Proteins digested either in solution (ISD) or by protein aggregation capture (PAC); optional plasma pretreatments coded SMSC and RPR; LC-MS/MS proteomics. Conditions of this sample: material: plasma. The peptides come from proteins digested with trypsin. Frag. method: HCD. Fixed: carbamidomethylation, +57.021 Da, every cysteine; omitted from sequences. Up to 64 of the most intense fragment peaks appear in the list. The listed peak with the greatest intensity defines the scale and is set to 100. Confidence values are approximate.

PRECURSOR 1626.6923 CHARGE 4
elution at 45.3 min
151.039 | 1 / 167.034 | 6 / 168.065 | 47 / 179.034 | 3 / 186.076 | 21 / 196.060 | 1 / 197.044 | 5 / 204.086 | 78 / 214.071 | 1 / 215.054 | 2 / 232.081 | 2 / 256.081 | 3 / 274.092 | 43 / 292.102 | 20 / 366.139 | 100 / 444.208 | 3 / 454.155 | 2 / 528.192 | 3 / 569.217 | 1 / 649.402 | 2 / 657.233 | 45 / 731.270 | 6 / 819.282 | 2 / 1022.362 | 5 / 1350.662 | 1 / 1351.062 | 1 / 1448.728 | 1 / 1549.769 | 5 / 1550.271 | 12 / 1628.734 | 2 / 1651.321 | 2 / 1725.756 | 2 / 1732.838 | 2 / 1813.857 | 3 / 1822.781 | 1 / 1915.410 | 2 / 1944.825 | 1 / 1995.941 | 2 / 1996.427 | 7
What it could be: no confident match